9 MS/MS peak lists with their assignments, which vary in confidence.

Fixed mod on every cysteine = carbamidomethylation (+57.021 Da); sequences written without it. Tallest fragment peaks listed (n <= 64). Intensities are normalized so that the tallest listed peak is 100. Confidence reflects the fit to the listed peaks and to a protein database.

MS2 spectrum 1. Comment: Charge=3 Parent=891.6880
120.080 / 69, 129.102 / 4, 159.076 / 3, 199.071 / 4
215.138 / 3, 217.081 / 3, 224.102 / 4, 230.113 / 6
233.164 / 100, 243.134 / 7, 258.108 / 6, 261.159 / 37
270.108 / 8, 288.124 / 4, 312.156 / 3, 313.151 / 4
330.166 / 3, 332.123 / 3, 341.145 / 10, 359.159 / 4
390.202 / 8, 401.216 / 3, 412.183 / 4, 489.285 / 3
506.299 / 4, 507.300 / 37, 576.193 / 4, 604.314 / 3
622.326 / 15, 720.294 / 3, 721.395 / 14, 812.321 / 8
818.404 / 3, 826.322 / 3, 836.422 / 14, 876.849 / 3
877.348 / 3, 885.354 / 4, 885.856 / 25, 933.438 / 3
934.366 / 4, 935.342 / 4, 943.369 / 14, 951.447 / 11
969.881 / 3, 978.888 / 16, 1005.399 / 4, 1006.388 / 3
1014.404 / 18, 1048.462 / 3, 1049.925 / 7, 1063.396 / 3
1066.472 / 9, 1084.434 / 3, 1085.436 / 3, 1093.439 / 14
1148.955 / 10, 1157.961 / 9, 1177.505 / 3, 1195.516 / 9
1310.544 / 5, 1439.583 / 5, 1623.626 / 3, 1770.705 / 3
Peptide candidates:
  FLESAAADFS[Phospho]DEDEDDDVDGR[Label:13C(6)15N(4)]EK[Label:13C(6)15N(2)] | 0.99
Modifications: phosphorylation on S10, a heavy SILAC label on R21 and a heavy SILAC label on K23
Calculated monoisotopic mass: 2672.0406 Da
Backbone bonds with an ion: 12 of 22
From protein: Striatin (STRN, O43815)
Peak labels:
507.300: y4
622.326: y5
721.395: y6
836.422: y7
951.447: y8
1066.472: y9
1195.516: y10
1310.544: y11
1439.583: y12
720.294: y12²⁺
1063.396: y18²⁺
261.159: b2
390.202: b3
489.285: y4-H2O
604.314: y5-H2O
818.404: y7-H2O
933.438: y8-H2O
1048.462: y9-H2O
1177.505: y10-H2O
1623.626: y14-H3PO4
812.321: y14-H3PO4²⁺
1770.705: y15-H3PO4
885.856: y15-H3PO4²⁺
943.369: y16-H3PO4²⁺
978.888: y17-H3PO4²⁺
1014.404: y18-H3PO4²⁺
1049.925: y19-H3PO4²⁺
1093.439: y20-H3PO4²⁺
1157.961: y21-H3PO4²⁺
233.164: a2
159.076: int. SA
199.071: int. ES-H2O
215.138: int. LE-CO
217.081: int. ES
230.113: int. SAA
243.134: int. LE
258.108: int. AAD
270.108: int. ESA-H2O
288.124: int. ESA
312.156: int. LES-H2O
330.166: int. LES
359.159: int. ESAA
120.080: immonium F

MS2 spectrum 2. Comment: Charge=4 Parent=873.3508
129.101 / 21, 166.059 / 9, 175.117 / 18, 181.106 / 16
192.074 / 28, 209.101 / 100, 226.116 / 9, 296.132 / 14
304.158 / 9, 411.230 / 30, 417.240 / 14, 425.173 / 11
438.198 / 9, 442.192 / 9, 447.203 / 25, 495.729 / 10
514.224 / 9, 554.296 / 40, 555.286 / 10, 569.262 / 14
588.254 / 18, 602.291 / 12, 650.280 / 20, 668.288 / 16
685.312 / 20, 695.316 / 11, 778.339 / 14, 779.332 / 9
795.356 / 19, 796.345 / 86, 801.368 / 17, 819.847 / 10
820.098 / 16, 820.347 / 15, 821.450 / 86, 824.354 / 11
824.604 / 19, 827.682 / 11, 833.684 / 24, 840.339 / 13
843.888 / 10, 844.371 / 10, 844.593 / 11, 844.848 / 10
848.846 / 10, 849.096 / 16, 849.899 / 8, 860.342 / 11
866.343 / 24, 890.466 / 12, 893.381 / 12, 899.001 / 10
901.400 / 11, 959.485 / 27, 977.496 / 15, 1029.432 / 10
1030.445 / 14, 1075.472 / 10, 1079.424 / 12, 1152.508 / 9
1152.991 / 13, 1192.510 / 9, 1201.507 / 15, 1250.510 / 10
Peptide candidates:
  AHSEKDQPPFGDS[Phospho]DDS[Phospho]VEADKSS[Phospho]PGIHLER | 0.95
  AHSEKDQPPFGDS[Phospho]DDS[Phospho]VEADKS[Phospho]SPGIHLER | 0.05
Too few site-determining ions to place the modification firmly.
Modifications: phosphorylation on S13, phosphorylation on S16 and phosphorylation on S23
Calculated monoisotopic mass: 3489.3800 Da
Backbone bonds with an ion: 16 of 29
From protein: Mediator of DNA damage checkpoint protein 1 (MDC1, Q14676)
Peak labels for the first candidate:
175.117: y1
304.158: y2
417.240: y3
554.296: y4
821.450: y7
411.230: y7²⁺
1075.472: y9
602.291: y10²⁺
695.316: y12²⁺
899.001: y23³⁺
209.101: b2
296.132: b3
425.173: b4
668.288: b6
796.345: b7
447.203: b8²⁺
495.729: b9²⁺
569.262: b10²⁺
890.466: y8-H3PO4
977.496: y9-H3PO4
843.888: y15-H3PO4²⁺
901.400: y16-H3PO4²⁺
650.280: b6-H2O
778.339: b7-H2O
438.198: b8-H2O²⁺
181.106: a2
848.846: precursor-H3PO4⁴⁺
226.116: int. QP
514.224: int. PPFGD
779.332: b7-H2O isotope
849.096: precursor-H3PO4⁴⁺ isotope

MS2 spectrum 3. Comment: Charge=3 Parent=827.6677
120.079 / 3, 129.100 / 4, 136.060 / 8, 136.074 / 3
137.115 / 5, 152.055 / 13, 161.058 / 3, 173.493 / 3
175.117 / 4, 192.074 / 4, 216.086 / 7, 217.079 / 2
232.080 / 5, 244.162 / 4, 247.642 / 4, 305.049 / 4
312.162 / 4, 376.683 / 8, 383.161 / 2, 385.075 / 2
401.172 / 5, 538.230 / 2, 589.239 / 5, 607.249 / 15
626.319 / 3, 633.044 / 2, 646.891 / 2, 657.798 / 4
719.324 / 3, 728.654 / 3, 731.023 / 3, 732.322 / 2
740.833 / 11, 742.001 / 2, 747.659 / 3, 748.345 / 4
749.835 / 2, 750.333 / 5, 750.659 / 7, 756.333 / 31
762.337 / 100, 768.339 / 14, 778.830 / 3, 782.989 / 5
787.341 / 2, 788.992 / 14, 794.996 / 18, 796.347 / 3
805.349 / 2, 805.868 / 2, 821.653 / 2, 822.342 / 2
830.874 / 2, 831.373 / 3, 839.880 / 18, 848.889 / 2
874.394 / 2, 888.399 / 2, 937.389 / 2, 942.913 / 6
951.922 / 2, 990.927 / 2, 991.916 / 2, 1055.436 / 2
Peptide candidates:
  ERDHS[Phospho]PTPS[Phospho]VFNSDEERYR | 0.80
  ERDHS[Phospho]PT[Phospho]PSVFNSDEERYR | 0.10
Too few site-determining ions to place the modification firmly.
From protein: Pre-mRNA 3'-end-processing factor FIP1 (FIP1L1, Q6UN15)
Peak labels for the first candidate:
175.117: y1
247.642: y3²⁺
312.162: y4²⁺
376.683: y5²⁺
657.798: y10²⁺
401.172: b3
538.230: b4
937.389: y7-NH3
740.833: y12-H3PO4²⁺
839.880: y14-H3PO4²⁺
991.916: y16-H3PO4²⁺
383.161: b3-H2O
607.249: b5-H3PO4
805.349: b7-H3PO4
794.996: precursor-H3PO4³⁺
821.653: precursor-H2O³⁺
120.079: immonium F
136.074: immonium Y

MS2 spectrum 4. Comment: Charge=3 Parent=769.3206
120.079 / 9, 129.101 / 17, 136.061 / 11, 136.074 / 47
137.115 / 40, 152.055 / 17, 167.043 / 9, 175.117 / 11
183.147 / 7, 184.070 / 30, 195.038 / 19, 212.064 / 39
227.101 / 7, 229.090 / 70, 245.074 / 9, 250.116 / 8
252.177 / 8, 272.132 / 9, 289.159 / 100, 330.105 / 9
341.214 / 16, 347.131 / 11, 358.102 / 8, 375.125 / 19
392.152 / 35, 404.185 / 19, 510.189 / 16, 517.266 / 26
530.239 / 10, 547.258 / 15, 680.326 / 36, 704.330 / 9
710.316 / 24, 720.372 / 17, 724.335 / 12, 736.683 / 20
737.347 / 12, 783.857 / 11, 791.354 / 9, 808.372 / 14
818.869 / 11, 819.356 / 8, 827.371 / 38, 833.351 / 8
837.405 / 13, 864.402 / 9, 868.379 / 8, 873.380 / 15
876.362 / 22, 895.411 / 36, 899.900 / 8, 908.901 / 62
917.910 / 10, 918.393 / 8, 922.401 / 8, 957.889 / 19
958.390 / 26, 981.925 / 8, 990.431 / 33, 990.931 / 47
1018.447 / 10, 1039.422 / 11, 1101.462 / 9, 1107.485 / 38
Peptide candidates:
  NNYYSSRFS[Phospho]PDSQYIDNR | 0.85
  NNYYSS[Phospho]RFSPDSQYIDNR | 0.15
Too few site-determining ions to place the modification firmly.
Modifications: phosphorylation on S9
Calculated monoisotopic mass: 2304.9437 Da
Backbone bonds with an ion: 10 of 17
From protein: Partitioning defective 3 homolog (PARD3, Q8TEW0)
Peak labels for the first candidate:
175.117: y1
289.159: y2
404.185: y3
517.266: y4
680.326: y5
895.411: y7
1107.485: y9
876.362: y14²⁺
957.889: y15²⁺
1039.422: y16²⁺
229.090: b2
392.152: b3
272.132: y2-NH3
791.354: y6-NH3
783.857: y13-H3PO4²⁺
827.371: y14-H3PO4²⁺
908.901: y15-H3PO4²⁺
990.431: y16-H3PO4²⁺
212.064: b2-NH3
375.125: b3-NH3
1101.462: b9-H3PO4
120.079: immonium F
136.074: immonium Y
958.390: y15²⁺ isotope
990.931: y16-H3PO4²⁺ isotope

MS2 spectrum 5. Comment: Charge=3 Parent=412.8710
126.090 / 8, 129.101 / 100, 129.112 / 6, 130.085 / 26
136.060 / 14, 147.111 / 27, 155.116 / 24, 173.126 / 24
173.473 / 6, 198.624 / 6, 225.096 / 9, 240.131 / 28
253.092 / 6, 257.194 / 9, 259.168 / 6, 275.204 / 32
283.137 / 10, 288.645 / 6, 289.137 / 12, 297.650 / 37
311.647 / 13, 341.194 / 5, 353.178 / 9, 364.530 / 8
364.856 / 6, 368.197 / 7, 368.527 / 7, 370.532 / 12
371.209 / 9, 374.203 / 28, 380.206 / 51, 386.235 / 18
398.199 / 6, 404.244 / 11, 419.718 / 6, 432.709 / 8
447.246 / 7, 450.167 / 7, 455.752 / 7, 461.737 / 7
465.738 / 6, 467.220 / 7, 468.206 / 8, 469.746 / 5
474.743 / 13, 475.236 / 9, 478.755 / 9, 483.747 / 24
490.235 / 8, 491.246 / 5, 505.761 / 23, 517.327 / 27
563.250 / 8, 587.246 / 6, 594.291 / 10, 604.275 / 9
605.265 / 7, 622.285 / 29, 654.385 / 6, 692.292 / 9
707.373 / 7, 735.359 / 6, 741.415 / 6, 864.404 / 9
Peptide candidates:
  S[Phospho]LTNSHLEKK | 0.90
  SLT[Phospho]NSHLEKK | 0.10
Too few site-determining ions to place the modification firmly.
Modifications: phosphorylation on S1
Calculated monoisotopic mass: 1235.5911 Da
Backbone bonds with an ion: 7 of 9
From protein: Sodium-coupled neutral amino acid symporter 1 (SLC38A1, Q9H2H9)
Peak labels for the first candidate:
147.111: y1
275.204: y2
404.244: y3
517.327: y4
259.168: y4²⁺
654.385: y5
741.415: y6
371.209: y6²⁺
478.755: y8²⁺
129.101: y1-H2O
130.085: y1-NH3
257.194: y2-H2O
386.235: y3-H2O
419.718: y7-NH3²⁺
469.746: y8-H2O²⁺
398.199: b4-H3PO4
622.285: b6-H3PO4
311.647: b6-H3PO4²⁺
864.404: b8-H3PO4
432.709: b8-H3PO4²⁺
253.092: a2
380.206: precursor-H3PO4³⁺
467.220: int. SHLE

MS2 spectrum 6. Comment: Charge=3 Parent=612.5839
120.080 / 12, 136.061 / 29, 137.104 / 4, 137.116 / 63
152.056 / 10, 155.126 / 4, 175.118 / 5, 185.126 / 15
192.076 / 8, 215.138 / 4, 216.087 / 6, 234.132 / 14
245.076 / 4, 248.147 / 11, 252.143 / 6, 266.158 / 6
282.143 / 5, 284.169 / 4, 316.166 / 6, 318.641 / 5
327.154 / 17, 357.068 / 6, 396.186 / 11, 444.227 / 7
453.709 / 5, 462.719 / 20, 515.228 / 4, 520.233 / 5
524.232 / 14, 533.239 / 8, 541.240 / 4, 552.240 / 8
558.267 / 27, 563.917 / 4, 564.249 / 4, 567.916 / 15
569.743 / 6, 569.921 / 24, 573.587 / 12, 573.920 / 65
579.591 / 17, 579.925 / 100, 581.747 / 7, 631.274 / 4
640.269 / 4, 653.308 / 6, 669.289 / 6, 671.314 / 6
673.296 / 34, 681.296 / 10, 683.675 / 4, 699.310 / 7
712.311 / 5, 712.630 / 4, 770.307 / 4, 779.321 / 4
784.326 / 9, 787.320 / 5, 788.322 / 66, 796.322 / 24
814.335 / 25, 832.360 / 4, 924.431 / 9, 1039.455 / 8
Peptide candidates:
  R[Label:13C(6)15N(4)]DNS[Phospho]SFDK[Label:13C(6)15N(2)]DDNQMR[Label:13C(6)15N(4)] | 0.65
  R[Label:13C(6)15N(4)]DNSS[Phospho]FDK[Label:13C(6)15N(2)]DDNQMR[Label:13C(6)15N(4)] | 0.35
Too few site-determining ions to place the modification firmly.
From protein: R3H domain-containing protein 1 (R3HDM1, Q15032)
Peak labels for the first candidate:
185.126: y1
316.166: y2
444.227: y3
558.267: y4
673.296: y5
788.322: y6
924.431: y7
462.719: y7²⁺
1039.455: y8
520.233: y8²⁺
282.143: b2
396.186: b3
541.240: y4-NH3
770.307: y6-H2O
453.709: y7-H2O²⁺
552.240: b5-H3PO4
699.310: b6-H3PO4
814.335: b7-H3PO4
533.239: b9-H3PO4²⁺
579.925: precursor-H3PO4³⁺
252.143: int. DK[Label:13C(6)15N(2)]
120.080: immonium F

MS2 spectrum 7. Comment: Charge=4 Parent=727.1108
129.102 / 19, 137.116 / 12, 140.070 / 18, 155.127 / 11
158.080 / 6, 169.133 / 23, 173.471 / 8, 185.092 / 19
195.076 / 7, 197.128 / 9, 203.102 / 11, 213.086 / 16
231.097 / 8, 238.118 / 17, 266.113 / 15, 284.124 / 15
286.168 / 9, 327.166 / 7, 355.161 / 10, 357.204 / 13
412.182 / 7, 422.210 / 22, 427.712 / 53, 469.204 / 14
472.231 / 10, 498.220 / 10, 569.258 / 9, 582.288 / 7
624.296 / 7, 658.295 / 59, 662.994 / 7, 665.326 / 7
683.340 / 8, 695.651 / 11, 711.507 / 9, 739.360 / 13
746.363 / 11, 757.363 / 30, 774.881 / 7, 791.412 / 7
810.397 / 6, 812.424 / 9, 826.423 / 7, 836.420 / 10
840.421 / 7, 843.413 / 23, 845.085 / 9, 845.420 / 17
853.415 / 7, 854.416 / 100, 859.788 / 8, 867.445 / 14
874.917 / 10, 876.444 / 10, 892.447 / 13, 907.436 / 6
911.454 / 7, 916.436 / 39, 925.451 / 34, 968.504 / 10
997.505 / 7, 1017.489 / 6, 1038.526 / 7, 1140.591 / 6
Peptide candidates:
  ETAAGGLTLK[Label:13C(6)15N(2)]EER[Label:13C(6)15N(4)]S[Phospho]PQTLAPVGEDAMK[Label:13C(6)15N(2)] | 0.80
  ETAAGGLTLK[Label:13C(6)15N(2)]EER[Label:13C(6)15N(4)]SPQT[Phospho]LAPVGEDAMK[Label:13C(6)15N(2)] | 0.05
Too few site-determining ions to place the modification firmly.
From protein: Symplekin (SYMPK, Q92797)
Peak labels for the first candidate:
155.127: y1
286.168: y2
357.204: y3
472.231: y4
658.295: y6
757.363: y7
854.416: y8
427.712: y8²⁺
925.451: y9
845.085: y23³⁺
892.447: y25³⁺
231.097: b2
137.116: y1-H2O
739.360: y7-H2O
907.436: y9-H2O
997.505: y18-H3PO4²⁺
213.086: b2-H2O
284.124: b3-H2O
355.161: b4-H2O
412.182: b5-H2O
469.204: b6-H2O
582.288: b7-H2O
683.340: b8-H2O
874.917: b16-H2O²⁺
203.102: a2
169.133: int. PV-CO
197.128: int. PV
327.166: int. PQT
498.220: int. PVGED
569.258: int. PVGEDA
845.420: y23³⁺ isotope

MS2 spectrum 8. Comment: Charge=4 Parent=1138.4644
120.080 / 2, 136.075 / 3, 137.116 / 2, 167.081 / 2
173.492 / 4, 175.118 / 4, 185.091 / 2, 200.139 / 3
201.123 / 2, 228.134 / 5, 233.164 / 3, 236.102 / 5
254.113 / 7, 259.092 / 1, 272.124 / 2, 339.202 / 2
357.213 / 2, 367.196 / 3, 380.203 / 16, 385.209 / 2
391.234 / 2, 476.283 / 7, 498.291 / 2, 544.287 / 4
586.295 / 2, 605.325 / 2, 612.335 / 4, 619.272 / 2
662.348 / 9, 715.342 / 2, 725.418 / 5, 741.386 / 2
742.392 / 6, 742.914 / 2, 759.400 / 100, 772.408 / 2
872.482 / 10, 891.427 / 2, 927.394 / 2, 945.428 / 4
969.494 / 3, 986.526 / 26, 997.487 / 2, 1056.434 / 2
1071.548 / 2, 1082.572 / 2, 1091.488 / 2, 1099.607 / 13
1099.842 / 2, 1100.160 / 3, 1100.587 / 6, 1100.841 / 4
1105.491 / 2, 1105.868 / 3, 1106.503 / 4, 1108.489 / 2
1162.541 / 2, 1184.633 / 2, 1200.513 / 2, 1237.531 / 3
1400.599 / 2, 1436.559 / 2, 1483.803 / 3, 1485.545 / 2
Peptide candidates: no reliable match

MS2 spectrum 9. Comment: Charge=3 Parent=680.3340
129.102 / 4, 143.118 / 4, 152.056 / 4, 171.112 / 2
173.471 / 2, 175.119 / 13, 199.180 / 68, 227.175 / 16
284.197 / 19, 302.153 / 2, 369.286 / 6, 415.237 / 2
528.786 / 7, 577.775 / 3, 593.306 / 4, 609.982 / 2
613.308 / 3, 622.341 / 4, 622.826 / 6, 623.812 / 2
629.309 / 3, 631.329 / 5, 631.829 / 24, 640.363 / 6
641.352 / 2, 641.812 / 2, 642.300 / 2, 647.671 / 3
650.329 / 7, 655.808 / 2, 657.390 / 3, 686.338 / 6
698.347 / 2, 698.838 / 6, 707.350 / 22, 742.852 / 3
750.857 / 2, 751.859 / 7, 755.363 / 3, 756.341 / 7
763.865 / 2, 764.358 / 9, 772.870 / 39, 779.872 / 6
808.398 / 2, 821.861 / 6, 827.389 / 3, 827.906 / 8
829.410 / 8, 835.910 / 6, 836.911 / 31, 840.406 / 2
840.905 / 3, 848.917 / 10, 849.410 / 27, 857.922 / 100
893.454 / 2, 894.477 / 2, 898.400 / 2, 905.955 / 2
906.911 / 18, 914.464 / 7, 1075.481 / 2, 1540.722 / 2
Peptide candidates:
  LIGLMNNEAAQES[Phospho]TRRR | 0.70
  LIGLMNNEAAQEST[Phospho]RRR | 0.25
Too few site-determining ions to place the modification firmly.
From protein: Serine/threonine-protein kinase VRK2 (VRK2, Q86Y07)
Peak labels for the first candidate:
175.119: y1
755.363: y5
577.775: y9²⁺
642.300: y10²⁺
756.341: y12²⁺
821.861: y13²⁺
906.911: y15²⁺
227.175: b2
284.197: b3
657.390: y5-H3PO4
528.786: y9-H3PO4²⁺
593.306: y10-H3PO4²⁺
650.329: y11-H3PO4²⁺
707.350: y12-H3PO4²⁺
772.870: y13-H3PO4²⁺
829.410: y14-H3PO4²⁺
857.922: y15-H3PO4²⁺
898.400: y15-NH3²⁺
199.180: a2
647.671: precursor-H3PO4³⁺
143.118: int. IG-CO
171.112: int. IG
302.153: int. GLM
415.237: int. IGLM

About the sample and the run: The analysed material came from Homo sapiens. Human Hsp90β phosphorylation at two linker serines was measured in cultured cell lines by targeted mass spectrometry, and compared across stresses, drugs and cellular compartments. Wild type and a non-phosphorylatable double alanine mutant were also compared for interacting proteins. What were the spectra measured on? Orbitrap Fusion.